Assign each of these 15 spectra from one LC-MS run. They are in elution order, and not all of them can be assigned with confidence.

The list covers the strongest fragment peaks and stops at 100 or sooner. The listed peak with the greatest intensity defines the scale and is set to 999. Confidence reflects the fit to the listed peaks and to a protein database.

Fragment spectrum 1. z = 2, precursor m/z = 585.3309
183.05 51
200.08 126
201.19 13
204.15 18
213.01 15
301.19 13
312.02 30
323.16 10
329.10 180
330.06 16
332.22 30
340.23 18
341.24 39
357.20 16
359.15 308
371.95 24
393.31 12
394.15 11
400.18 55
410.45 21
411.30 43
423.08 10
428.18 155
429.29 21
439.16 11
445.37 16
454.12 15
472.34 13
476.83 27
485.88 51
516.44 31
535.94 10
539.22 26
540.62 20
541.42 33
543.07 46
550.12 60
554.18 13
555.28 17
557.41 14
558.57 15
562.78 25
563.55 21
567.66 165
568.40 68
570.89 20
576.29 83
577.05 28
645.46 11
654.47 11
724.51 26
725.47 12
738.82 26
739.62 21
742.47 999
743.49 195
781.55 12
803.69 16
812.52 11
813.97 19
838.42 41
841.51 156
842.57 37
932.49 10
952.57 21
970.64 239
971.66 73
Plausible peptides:
* AQEVPEAIK[Carbamidomethyl]K | toss-up, 55%
* AQEVPEAIKK[Carbamidomethyl] | long shot, 20%
Same sequence; the site is what is uncertain.
Identified fragments, taking the likeliest candidate: 183.05 is b2-NH3; 200.08 is b2; 312.02 is b3-NH3; 329.10 is b3; 332.22 is y2; 371.95 is y6^2+; 400.18 is a4; 411.30 is b4-NH3; 428.18 is b4; 429.29 is b4 13C; 485.88 is y8^2+; 516.44 is y4; 576.29 is parent-H2O^2+; 724.51 is y6-H2O; 725.47 is y6-H2O 13C; 742.47 is y6; 743.49 is y6 13C; 838.42 is b8; 841.51 is y7; 842.57 is y7 13C; 952.57 is y8-H2O; 970.64 is y8; 971.66 is y8 13C

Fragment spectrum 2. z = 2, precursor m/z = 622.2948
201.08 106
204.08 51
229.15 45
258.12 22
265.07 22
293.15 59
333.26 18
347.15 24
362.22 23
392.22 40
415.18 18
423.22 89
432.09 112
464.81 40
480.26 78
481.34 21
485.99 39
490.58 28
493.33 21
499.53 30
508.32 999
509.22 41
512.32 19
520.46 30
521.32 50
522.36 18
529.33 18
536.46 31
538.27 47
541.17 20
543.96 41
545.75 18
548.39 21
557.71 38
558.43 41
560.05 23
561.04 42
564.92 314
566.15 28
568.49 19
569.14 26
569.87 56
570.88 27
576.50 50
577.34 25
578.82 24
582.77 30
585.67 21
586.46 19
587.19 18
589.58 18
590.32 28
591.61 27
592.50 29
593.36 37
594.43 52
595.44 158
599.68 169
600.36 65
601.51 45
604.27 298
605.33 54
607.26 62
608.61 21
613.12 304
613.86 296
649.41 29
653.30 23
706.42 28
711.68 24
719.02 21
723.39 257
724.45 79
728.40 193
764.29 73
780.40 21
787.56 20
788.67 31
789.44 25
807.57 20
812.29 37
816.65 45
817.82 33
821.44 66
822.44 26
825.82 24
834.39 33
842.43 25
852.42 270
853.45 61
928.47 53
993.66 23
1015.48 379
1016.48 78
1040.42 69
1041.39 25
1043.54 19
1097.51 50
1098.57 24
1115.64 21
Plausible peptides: none found

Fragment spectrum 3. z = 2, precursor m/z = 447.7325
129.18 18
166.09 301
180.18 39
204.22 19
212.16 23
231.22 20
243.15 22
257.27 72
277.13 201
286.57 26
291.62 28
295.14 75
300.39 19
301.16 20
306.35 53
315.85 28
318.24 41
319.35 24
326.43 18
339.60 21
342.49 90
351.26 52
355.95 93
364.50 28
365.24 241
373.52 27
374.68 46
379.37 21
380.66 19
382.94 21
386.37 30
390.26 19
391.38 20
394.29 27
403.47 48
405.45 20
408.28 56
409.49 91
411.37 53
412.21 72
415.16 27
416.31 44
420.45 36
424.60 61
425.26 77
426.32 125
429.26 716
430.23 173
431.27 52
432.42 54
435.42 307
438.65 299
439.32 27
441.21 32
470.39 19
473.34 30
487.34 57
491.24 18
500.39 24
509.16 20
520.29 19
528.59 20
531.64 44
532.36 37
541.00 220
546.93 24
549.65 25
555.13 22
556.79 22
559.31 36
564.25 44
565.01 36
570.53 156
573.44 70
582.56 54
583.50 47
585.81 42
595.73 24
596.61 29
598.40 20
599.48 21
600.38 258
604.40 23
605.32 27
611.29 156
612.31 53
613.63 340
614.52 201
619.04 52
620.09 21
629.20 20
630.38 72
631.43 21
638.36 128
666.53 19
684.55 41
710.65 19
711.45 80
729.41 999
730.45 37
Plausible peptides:
* AK[Carbamidomethyl]ETLEF | toss-up, 40%
* [Carbamidomethyl]-AKETLEF | long shot, 35%
Same sequence; the site is what is uncertain.
Identified fragments, taking the likeliest candidate: 166.09 is y1; 257.27 is b2; 277.13 is y2-H2O; 295.14 is y2; 365.24 is b6^2+; 408.28 is y3; 438.65 is parent-H2O^2+; 487.34 is b4; 600.38 is b5; 638.36 is y5; 711.45 is b6-H2O; 729.41 is b6; 730.45 is b6 13C

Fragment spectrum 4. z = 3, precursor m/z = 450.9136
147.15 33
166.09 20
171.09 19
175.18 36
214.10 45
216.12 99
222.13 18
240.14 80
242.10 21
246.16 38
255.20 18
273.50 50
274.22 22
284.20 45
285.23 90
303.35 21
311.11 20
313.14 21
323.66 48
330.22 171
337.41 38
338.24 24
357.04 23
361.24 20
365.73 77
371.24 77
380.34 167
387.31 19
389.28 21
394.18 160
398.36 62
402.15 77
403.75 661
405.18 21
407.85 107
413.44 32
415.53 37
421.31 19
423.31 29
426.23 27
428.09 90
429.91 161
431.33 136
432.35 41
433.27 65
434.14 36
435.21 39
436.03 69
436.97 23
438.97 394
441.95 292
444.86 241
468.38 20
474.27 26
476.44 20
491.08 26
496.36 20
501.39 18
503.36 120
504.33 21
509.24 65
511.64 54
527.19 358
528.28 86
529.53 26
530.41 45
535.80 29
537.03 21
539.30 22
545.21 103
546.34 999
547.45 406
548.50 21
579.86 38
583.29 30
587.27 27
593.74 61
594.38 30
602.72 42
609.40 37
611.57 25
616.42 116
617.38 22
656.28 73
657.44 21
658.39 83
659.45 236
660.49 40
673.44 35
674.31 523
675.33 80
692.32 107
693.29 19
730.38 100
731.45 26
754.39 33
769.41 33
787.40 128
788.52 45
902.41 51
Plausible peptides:
* EKATDFIDK[Carbamidomethyl]VK | likely, 70%
Identified fragments: 147.15 is y1; 240.14 is b2-H2O; 246.16 is y2; 330.22 is y5^2+; 394.18 is b7-H2O^2+; 407.85 is y10^3+; 431.33 is y3; 432.35 is y3 13C; 545.21 is b5; 546.34 is y4; 659.45 is y5; 660.49 is y5 13C; 674.31 is b6-H2O; 692.32 is b6; 693.29 is b6 13C; 787.40 is b7-H2O

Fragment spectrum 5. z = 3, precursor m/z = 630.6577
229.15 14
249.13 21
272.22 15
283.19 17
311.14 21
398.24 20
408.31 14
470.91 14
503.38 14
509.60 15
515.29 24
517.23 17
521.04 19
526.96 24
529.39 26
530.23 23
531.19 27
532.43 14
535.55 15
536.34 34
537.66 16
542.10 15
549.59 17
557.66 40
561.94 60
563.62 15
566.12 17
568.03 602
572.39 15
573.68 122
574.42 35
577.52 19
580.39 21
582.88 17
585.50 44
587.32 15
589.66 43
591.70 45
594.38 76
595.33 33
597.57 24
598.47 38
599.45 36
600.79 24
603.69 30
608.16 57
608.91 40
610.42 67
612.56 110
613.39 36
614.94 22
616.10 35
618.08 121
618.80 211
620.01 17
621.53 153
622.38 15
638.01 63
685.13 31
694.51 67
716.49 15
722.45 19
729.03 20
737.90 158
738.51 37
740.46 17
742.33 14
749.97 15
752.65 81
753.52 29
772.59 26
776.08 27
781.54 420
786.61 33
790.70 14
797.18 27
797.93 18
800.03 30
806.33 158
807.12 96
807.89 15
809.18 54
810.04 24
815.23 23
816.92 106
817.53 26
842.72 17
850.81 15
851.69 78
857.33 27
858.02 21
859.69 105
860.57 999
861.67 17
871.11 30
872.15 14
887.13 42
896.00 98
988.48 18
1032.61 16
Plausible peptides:
* VASASSLSQDEVK[Carbamidomethyl]ELNR | likely, 65%
* VASASSLSQDEVKE[Carbamidomethyl]LNR | long shot, 5%
Same sequence; the site is what is uncertain.
Identified fragments, taking the likeliest candidate: 311.14 is b4-H2O; 531.19 is y4; 568.03 is y15-H2O^3+; 594.38 is y9^2+; 638.01 is y10^2+; 694.51 is y11^2+; 737.90 is y12^2+; 781.54 is y13^2+; 816.92 is y14^2+; 860.57 is y15^2+; 896.00 is y16^2+

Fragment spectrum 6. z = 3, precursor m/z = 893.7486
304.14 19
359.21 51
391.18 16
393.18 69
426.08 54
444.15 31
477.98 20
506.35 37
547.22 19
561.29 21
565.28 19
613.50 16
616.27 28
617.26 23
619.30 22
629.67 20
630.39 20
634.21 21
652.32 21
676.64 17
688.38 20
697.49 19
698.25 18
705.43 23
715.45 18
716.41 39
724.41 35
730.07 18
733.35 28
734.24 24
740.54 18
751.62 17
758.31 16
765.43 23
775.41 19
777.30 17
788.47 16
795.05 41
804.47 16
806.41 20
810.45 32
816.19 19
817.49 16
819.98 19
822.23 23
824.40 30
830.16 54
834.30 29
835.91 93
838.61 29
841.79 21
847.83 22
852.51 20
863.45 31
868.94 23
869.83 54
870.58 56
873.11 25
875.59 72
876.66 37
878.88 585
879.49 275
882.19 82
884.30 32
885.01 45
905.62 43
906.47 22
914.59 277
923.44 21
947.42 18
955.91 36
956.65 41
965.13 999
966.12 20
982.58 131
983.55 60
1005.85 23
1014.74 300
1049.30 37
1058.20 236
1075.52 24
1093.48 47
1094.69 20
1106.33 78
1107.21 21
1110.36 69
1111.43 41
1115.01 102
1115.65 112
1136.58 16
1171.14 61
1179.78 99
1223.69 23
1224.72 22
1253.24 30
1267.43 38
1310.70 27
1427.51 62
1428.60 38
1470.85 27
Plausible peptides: none found

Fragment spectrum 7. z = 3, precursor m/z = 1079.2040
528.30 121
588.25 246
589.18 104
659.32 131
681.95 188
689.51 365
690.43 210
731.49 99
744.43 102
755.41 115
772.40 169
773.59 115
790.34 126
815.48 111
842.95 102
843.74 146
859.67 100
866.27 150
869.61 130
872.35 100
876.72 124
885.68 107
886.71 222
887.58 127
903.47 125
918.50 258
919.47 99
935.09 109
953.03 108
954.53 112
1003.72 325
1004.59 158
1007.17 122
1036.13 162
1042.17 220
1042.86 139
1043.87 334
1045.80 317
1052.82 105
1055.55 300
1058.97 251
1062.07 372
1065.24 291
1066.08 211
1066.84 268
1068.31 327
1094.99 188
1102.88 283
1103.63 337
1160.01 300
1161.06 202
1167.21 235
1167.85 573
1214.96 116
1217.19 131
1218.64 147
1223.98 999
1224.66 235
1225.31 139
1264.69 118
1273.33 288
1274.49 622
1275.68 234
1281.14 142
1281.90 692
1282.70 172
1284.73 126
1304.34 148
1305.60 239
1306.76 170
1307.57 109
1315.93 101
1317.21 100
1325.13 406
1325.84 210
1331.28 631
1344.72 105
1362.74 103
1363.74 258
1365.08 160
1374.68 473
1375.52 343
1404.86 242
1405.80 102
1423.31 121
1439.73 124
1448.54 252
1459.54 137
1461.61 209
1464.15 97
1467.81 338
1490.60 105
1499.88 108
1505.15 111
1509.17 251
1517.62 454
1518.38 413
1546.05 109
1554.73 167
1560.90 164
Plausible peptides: no reliable match

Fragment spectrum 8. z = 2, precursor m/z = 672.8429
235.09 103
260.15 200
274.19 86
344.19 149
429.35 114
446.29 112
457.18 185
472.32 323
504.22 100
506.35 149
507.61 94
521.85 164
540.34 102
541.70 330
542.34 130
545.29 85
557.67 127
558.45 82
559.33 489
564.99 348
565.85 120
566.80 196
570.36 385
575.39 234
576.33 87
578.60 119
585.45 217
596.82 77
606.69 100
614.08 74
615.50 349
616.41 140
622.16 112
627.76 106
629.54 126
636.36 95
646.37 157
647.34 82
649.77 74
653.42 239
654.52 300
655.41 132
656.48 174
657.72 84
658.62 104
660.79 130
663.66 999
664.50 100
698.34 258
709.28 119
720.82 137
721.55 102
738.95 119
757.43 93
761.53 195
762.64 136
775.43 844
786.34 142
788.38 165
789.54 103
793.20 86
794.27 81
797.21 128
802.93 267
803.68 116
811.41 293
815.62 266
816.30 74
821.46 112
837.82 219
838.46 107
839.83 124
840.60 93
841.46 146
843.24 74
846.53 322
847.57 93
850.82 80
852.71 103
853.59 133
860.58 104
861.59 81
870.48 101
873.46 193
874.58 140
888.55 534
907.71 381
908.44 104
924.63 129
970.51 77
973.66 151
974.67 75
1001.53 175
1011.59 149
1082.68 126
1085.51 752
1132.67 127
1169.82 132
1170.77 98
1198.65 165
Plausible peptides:
* DFASLLH[Carbamidomethyl]EDLK | likely, 75%
Identified fragments: 235.09 is a2; 260.15 is y2; 504.22 is y4; 541.70 is y9^2+; 615.50 is y10^2+; 663.66 is parent-H2O^2+; 698.34 is y5; 811.41 is y6; 841.46 is b7; 924.63 is y7; 970.51 is b8; 1011.59 is y8; 1082.68 is y9; 1085.51 is b9; 1198.65 is b10

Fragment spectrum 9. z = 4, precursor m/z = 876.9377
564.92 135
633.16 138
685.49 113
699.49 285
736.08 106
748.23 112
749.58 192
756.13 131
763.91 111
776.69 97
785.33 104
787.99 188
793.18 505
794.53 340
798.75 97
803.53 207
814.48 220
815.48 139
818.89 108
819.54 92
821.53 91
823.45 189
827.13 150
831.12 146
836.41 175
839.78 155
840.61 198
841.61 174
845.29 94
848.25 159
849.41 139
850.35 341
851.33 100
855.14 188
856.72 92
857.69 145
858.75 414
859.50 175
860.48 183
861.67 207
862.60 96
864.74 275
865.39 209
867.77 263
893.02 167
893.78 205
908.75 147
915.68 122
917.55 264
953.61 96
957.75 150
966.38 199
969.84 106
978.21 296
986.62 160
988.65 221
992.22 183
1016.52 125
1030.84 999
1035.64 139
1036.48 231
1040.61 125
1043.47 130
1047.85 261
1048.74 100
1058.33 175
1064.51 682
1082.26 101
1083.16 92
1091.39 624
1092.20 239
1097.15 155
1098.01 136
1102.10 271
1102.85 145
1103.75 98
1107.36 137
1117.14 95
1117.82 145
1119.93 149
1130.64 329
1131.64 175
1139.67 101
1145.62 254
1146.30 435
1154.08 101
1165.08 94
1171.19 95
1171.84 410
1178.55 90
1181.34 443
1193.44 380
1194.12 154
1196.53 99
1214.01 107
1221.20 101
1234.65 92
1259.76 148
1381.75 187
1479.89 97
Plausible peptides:
* EALTDDNVEGVAGYDGLSLSQQIPLSEHVYKR as its M+1 isotope | very likely, 90%
Identified fragments: 793.18 is y13^2+; 860.48 is b17^2+; 978.21 is y17^2+; 1030.84 is y28^3+; 1035.64 is y18^2+; 1064.51 is y29^3+; 1117.14 is y19^2+; 1145.62 is y20^2+; 1181.34 is y21^2+; 1196.53 is b12-H2O

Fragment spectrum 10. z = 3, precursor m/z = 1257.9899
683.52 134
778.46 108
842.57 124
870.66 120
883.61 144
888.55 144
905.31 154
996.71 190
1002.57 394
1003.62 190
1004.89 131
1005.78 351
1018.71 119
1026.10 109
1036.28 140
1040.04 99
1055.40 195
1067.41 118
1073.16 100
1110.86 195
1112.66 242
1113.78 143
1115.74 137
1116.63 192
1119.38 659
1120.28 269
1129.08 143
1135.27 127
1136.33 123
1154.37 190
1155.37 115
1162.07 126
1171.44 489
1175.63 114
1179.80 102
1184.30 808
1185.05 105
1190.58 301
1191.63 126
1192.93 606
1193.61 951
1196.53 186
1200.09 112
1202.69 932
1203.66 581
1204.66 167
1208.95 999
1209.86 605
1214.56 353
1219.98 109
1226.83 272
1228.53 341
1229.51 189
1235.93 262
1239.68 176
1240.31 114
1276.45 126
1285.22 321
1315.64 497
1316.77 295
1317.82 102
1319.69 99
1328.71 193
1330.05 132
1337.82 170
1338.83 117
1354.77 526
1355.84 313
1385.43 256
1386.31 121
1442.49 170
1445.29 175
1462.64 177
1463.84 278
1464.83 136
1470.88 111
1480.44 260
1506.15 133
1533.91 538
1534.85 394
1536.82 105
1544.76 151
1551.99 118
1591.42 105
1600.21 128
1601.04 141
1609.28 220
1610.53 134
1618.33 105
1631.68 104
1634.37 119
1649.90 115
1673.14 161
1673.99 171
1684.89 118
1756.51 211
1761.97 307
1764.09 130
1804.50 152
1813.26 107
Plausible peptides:
* LAQLKEEATQLEPVKQ[Deamidated]SDIDAFISLNQQENEIK as its M+1 isotope | likely, 70%
* LAQLKEEATQ[Deamidated]LEPVKQSDIDAFISLNQQENEIK as its M+1 isotope | long shot, 15%
Identified fragments, taking the likeliest candidate: 683.52 is b6; 883.61 is b8; 888.55 is y7; 996.71 is b18-H2O^2+; 1002.57 is y8; 1003.62 is y8 13C; 1005.78 is b18^2+; 1112.66 is b10; 1113.78 is b10 13C; 1115.74 is y9; 1171.44 is b31^3+; 1202.69 is y10; 1203.66 is y10 13C; 1208.95 is y21^2+ or b32^3+; 1228.53 is b22^2+; 1285.22 is b23^2+; 1315.64 is y11; 1316.77 is y11 13C; 1328.71 is b24^2+; 1354.77 is b12; 1355.84 is b12 13C; 1385.43 is b25^2+ or y24-H2O^2+; 1442.49 is b26^2+; 1480.44 is y26^2+; 1533.91 is y13; 1534.85 is y13 13C; 1544.76 is y27^2+; 1609.28 is y28^2+; 1756.51 is b31^2+; 1761.97 is y15; 1813.26 is b32^2+

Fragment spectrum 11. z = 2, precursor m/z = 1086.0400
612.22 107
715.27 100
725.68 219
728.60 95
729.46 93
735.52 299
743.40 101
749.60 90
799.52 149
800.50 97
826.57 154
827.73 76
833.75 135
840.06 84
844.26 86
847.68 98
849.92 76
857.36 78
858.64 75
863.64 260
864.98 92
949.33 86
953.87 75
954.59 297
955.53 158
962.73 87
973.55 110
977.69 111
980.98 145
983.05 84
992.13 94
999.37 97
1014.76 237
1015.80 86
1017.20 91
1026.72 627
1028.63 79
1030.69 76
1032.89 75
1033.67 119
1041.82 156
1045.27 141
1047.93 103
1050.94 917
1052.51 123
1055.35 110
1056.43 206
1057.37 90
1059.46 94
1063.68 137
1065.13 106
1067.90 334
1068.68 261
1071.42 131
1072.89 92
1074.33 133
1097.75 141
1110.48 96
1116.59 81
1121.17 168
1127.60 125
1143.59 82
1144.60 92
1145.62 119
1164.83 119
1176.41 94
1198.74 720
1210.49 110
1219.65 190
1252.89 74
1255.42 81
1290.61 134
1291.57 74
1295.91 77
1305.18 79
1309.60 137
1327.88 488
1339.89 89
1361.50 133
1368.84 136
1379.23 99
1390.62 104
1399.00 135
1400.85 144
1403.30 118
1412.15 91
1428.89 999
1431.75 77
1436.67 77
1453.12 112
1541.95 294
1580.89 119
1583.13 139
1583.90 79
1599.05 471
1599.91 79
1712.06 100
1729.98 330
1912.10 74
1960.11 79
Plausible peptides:
* PNTEMGLTETAYQFTAGVLK | near certain, 99%
Identified fragments: 735.52 is y7; 743.40 is b7; 826.57 is b8-H2O; 827.73 is b8-H2O 13C; 863.64 is y8; 973.55 is b9; 1026.72 is y9; 1028.63 is y19-H2O^2+; 1097.75 is y10; 1127.60 is b11-H2O; 1145.62 is b11; 1198.74 is y11; 1290.61 is b12-H2O; 1291.57 is b12-H2O 13C; 1327.88 is y12; 1428.89 is y13; 1436.67 is b13; 1541.95 is y14; 1599.05 is y15; 1599.91 is y15 13C; 1729.98 is y16; 1912.10 is b18; 1960.11 is y18

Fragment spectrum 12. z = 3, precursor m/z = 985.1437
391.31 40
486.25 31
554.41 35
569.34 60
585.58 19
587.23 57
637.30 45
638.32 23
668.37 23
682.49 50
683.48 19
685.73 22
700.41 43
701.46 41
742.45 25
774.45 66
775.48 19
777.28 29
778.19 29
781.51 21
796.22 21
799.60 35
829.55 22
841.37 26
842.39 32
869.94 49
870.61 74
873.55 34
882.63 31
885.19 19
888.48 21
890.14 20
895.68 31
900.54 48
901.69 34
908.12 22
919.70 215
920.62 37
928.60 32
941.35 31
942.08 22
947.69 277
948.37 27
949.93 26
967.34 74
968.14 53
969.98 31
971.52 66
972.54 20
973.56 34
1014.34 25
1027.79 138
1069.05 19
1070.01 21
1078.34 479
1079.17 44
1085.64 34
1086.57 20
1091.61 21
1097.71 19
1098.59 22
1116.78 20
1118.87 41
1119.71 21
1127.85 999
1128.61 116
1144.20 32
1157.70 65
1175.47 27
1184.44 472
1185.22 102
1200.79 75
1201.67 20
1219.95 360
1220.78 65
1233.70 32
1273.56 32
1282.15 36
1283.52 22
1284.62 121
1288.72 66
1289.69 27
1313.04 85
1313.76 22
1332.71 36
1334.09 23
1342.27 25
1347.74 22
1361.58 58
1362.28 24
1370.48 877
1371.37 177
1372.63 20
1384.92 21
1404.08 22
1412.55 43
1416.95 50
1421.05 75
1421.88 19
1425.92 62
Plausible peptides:
* ITN[Deamidated]GEAIVTTDVGQHQMWAAQFYPFK | toss-up, 55%
Identified fragments: 391.31 is y3; 554.41 is y4; 587.23 is b6; 700.41 is b7; 799.60 is b8; 829.55 is y6; 919.70 is y15^2+; 947.69 is y25^3+; 971.52 is y8; 972.54 is y8 13C; 1027.79 is y17^2+ or b19^2+; 1078.34 is y18^2+; 1127.85 is y19^2+; 1157.70 is y9; 1184.44 is y20^2+; 1219.95 is y21^2+; 1284.62 is y22^2+; 1288.72 is y10; 1289.69 is y10 13C; 1313.04 is y23^2+; 1370.48 is y24^2+

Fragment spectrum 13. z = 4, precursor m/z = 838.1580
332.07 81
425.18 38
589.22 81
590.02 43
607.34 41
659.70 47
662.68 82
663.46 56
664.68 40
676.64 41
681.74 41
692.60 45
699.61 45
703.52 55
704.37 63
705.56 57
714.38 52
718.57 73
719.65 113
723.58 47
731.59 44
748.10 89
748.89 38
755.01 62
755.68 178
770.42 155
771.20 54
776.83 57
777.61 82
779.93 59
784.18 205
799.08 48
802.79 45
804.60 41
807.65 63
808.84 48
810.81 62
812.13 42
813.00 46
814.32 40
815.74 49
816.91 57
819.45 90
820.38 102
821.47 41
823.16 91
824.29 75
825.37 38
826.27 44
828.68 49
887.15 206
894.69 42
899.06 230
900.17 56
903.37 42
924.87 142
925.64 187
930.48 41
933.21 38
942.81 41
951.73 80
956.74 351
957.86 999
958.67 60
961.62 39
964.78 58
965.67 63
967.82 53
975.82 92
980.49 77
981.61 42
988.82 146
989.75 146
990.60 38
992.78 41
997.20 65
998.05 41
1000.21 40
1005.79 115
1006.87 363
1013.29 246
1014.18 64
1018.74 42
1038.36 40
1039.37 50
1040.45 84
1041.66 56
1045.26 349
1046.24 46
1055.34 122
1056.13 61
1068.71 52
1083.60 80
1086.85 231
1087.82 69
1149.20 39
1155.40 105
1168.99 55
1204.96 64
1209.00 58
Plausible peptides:
* TDDFPDHLVHFIDLSTPRPIVYTEDYDK as its M+1 isotope | near certain, 99%
Identified fragments: 332.07 is b3; 425.18 is y3; 589.22 is b10^2+; 662.68 is b11^2+; 719.65 is b12^2+; 770.42 is y6; 887.15 is y22^3+; 899.06 is y15^2+; 956.74 is y16^2+; 957.86 is y24^3+; 975.82 is b17^2+ or b25^3+; 1006.87 is y25^3+; 1013.29 is y17^2+; 1040.45 is b9; 1045.26 is y26^3+ or b18-H2O^2+; 1086.85 is y18^2+; 1155.40 is y19^2+

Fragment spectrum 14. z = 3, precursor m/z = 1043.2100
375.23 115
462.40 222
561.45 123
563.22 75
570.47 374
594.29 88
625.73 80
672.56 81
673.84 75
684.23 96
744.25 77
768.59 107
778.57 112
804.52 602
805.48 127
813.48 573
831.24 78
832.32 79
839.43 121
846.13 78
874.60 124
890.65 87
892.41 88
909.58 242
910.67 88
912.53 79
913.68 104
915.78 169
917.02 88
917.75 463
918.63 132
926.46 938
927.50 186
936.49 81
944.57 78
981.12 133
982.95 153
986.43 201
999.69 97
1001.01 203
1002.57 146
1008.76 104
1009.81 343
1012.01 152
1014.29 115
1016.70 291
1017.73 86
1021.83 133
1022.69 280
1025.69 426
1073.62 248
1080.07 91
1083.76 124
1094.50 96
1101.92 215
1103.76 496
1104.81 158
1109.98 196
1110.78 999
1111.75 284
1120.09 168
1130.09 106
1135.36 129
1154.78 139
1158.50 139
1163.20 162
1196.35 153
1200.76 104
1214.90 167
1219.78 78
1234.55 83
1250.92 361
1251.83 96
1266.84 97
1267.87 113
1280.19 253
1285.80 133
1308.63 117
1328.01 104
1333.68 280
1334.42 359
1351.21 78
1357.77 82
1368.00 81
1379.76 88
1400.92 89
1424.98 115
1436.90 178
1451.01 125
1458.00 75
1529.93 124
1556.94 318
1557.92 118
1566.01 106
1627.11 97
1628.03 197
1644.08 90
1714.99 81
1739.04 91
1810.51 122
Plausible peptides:
* [Carbamidomethyl]-AVENVNEIIAPEIIEGEFSVLDQVSIDK | likely, 75%
Identified fragments: 375.23 is y3; 462.40 is y4; 561.45 is y5; 570.47 is b5; 804.52 is y7; 805.48 is y7 13C; 813.48 is b7; 831.24 is y15-H2O^2+; 909.58 is b8-NH3; 910.67 is b8-NH3 13C; 917.75 is y8; 918.63 is y8 13C; 926.46 is b8; 927.50 is b8 13C; 999.69 is y9-NH3; 1009.81 is y18^2+; 1016.70 is y9; 1017.73 is y9 13C; 1022.69 is b9-NH3; 1101.92 is y20^2+; 1103.76 is y10; 1104.81 is y10 13C; 1110.78 is b10; 1111.75 is b10 13C; 1158.50 is y21^2+; 1250.92 is y11; 1251.83 is y11 13C; 1379.76 is y12; 1424.98 is b26-H2O^2+; 1436.90 is y13; 1451.01 is y26^2+; 1566.01 is y14

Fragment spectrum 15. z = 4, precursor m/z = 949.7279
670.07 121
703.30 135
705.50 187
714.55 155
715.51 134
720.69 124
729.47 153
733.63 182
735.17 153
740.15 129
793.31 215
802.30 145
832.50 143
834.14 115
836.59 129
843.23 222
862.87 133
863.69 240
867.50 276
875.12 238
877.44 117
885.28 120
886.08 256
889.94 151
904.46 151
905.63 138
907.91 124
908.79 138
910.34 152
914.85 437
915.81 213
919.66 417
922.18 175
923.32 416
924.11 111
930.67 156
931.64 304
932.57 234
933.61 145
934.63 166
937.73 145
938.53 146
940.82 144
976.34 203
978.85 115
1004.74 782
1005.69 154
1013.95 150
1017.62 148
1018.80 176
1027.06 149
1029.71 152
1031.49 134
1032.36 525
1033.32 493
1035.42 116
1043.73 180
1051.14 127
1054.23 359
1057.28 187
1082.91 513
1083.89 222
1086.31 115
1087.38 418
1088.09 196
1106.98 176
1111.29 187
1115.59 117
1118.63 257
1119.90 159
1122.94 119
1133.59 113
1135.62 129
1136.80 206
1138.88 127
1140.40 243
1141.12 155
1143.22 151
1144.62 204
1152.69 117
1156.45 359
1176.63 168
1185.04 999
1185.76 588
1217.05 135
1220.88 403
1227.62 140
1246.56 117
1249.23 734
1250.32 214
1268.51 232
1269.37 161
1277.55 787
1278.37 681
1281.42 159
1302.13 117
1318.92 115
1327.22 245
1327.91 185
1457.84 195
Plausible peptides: no peptide assigned

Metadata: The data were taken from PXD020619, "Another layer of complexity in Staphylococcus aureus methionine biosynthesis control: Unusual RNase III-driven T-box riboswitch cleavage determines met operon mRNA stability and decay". Source species: Staphylococcus aureus subsp. aureus str. Newman. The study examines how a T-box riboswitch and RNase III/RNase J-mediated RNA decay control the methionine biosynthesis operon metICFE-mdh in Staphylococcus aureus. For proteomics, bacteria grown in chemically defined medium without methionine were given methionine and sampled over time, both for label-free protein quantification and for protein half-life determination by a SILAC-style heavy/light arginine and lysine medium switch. Recorded for this sample: strain: Newman; material: cells; medium: chemically defined medium without methionine; treatment: methionine addition after methionine deprivation; dose: 10 mM methionine; time: 240 min after methionine addition; method: Orbitrap Elite, label-free. The proteins had been digested by trypsin. Fragmentation: CID. MS2 resolution: low (0.5 m/z tolerance).